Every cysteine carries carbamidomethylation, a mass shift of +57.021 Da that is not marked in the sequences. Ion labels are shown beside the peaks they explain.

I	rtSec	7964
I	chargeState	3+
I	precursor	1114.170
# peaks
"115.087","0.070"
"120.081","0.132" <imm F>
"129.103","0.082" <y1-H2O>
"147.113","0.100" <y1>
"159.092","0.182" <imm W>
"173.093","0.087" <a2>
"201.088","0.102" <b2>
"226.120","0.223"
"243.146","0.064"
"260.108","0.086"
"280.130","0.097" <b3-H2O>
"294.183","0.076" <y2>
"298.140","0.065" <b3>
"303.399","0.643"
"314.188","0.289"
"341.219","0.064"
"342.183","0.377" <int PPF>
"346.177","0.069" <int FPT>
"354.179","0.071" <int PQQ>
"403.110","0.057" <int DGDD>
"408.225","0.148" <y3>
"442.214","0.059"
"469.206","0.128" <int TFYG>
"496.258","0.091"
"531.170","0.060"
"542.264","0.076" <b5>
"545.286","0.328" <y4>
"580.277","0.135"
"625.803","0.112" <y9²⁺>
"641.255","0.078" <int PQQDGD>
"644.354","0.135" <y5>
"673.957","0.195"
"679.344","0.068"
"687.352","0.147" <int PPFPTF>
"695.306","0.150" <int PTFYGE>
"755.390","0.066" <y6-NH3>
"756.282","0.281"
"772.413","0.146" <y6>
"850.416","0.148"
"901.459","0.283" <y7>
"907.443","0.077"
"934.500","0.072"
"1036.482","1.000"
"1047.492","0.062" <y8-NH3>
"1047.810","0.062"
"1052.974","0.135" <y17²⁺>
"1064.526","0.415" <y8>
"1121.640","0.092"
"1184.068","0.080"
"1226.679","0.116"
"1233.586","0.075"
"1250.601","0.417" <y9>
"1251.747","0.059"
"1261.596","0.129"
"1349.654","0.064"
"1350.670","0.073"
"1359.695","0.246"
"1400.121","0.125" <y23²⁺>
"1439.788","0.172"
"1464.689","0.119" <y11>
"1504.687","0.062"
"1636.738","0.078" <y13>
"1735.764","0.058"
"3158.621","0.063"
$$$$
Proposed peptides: {"EAPPFPTFYGEPQQDGDDVWYEQVHNFK": "confident, 99%"}
PTMs: none
Elemental formula: C155H206N36O48
Intensity explained: 48%
Source protein: Large ribosomal subunit protein uL3m (mRpL3, Q9VXQ0)
Location: 326-353
Organism: Drosophila melanogaster
Observed mass: 3339.488 Da
Order not fixed by the main ion series: E1-A2, P4-F5, P6-E11, P12-D15, G16-D17, D18-V19

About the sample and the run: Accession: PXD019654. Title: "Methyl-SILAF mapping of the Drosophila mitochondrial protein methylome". The biological source of the sample is Drosophila melanogaster. The peptides come from proteins digested with trypsin. Method used for fragmentation: HCD.